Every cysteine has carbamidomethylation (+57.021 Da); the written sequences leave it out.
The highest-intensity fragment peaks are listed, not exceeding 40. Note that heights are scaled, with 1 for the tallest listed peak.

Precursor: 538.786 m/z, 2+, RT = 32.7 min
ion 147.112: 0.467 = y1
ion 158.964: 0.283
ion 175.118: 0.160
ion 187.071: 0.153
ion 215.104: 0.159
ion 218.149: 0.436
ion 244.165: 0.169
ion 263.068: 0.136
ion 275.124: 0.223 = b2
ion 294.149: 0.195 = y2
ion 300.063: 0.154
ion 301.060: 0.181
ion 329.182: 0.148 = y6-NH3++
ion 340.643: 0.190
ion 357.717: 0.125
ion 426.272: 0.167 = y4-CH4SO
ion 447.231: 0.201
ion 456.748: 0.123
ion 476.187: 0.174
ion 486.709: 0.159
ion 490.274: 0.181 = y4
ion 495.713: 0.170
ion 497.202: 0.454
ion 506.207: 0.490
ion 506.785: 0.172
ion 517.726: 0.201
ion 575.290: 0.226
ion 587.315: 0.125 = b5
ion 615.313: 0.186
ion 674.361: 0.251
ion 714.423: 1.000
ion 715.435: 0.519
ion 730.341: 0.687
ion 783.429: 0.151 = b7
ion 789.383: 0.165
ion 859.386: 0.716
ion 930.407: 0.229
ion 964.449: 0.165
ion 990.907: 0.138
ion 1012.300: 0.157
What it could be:
* HHQLAPVM[Oxidation]K (confidence 0.90)
PTMs: oxidation on M8
Elemental formula: C47H77N15O12S
Calculated mass: 1075.5597 Da
Share of listed intensity explained: 16%
Cleavages seen: 4 of 8
Precursor neutral mass: 1075.557 Da

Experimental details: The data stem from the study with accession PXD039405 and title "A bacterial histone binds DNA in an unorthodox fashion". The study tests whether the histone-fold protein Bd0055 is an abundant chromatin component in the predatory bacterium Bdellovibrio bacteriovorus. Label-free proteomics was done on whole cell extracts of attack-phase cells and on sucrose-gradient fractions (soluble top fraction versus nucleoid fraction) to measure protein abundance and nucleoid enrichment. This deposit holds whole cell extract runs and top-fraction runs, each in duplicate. Recorded for this sample: organism: Bdellovibrio bacteriovorus; material: cells; extract: whole cell extract; method: Q Exactive, HCD, 120 min gradient. The peptides come from proteins digested with trypsin. The data were collected using HCD fragmentation.